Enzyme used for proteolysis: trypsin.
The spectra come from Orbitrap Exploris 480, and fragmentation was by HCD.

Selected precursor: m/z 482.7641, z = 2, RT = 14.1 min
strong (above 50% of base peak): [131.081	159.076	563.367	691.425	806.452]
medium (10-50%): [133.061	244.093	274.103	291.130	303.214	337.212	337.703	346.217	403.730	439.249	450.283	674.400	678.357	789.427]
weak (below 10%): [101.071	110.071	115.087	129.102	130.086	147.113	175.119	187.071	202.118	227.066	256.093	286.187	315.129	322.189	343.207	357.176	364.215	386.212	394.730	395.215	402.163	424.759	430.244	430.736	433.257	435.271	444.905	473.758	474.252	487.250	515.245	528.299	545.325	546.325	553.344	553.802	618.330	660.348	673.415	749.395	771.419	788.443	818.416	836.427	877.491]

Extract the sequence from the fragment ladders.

With a charge of 2+, the precursor at m/z 482.7641 amounts to 963.514 Da as a neutral molecule.

Reading the y ions from the C-terminus, with water plus a proton (19.018) as the start:
y1 147.113: +128.095 = K
y2 303.214: +156.101 = R
y3 450.283: +147.069 = F
y4 563.367: +113.084 = L/I
y5 691.425: +128.058 = Q
y6 806.452: +115.027 = D
y7 877.491: +71.039 = A
Subtracting the last y ion from MH+: 87.03 = S

Here is the b series, read from the N-terminus and starting from a proton (1.007):
b2 159.076: +158.069 = a gap, perhaps A + S, or G + T
b3 274.103: +115.027 = D
b4 402.163: +128.060 = Q
b5 515.245: +113.082 = L/I
b7 818.416: +303.171 = a gap, perhaps F + R
Last b -> MH+ - H2O (whole peptide): 128.09 = K

This spectrum was matched to SADQLFRK, which has a computed mass of 963.514 Da. The ladders do not distinguish L from I.

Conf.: 99%
Matched peaks: Imm-Q = 101.071, y1-H2O = 129.102, y1-NH3 = 130.086, a2 = 131.081, y1 = 147.113, b2 = 159.076, internal AD = 187.071, internal DQ = 244.093, b3-H2O = 256.093, b3 = 274.103, y2-NH3 = 286.187, y2 = 303.214, internal ADQ = 315.129, y5-NH3++ = 337.703, y5++ = 346.217, internal DQL = 357.176, y6-NH3++ = 395.215, b4 = 402.163, y6++ = 403.730, y7-H2O++ = 430.244, y7-NH3++ = 430.736, y3-NH3 = 433.257, y7++ = 439.249, y3 = 450.283, precursor-H2O++ = 473.758, precursor-NH3++ = 474.252, a5 = 487.250, b5 = 515.245, y4 = 563.367, y5-NH3 = 674.400, y5 = 691.425, y6-H2O = 788.443, y6-NH3 = 789.427, y6 = 806.452, b7 = 818.416, y7 = 877.491